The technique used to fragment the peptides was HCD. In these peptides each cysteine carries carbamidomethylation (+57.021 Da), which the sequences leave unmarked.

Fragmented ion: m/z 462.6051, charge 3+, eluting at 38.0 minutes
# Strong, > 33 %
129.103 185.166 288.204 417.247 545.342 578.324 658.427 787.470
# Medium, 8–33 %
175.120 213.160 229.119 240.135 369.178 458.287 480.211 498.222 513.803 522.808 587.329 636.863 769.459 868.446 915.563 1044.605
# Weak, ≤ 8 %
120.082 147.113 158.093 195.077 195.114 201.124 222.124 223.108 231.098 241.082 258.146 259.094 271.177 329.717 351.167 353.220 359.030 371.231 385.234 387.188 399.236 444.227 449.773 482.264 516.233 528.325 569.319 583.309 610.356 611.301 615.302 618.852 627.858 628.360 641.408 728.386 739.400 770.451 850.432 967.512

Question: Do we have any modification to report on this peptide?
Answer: No, none to report.

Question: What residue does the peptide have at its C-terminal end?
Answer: R, that is, arginine.

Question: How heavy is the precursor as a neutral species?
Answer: With 1.00728 as the proton mass, (m/z − 1.00728) × 3 = 1384.793 Da.

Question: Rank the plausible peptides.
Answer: LVEEKELKEIR
Estimated confidence: high
Alternative assignments: none

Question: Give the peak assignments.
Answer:
y1+	175.12
y2+	288.20
y3+	417.25
y4+	545.34
y5+	658.43
y5++	329.72
y6+	787.47
y7+	915.56
y7++	458.29
y8+	1044.61
y8++	522.81
y9++	587.33
y10++	636.86
b2+	213.16
b6+	728.39
y1-NH3+	158.09
y2-NH3+	271.18
y3-H2O+	399.24
y6-H2O+	769.46
y6-NH3+	770.45
y6-H2O++	385.23
y7-NH3++	449.77
y8-H2O++	513.80
y9-H2O++	578.32
y10-H2O++	627.86
a2+	185.17
internal-VE-CO	201.12
internal-VE	229.12
internal-EE-CO	231.10
internal-EK-H2O	240.14
internal-EE-H2O	241.08
internal-EK	258.15
internal-EE	259.09
internal-KEL-H2O	353.22
internal-EEK-H2O	369.18
internal-KEL	371.23
internal-EEK	387.19
internal-EEKE	516.23
y10-H2O++ isotope	628.36

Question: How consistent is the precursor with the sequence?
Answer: With a calculated m/z of 462.6048, the error comes to +0.6 ppm.

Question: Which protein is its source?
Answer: 3 beta-hydroxysteroid dehydrogenase/Delta 5-->4-isomerase type 2 (HSD3B2, P26439), residues 22 to 32.

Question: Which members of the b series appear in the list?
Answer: b2 and b6.

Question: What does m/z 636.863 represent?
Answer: m/z 636.863 is labelled y10++, which refers to the last 10 residues (VEEKELKEIR), charge 2+.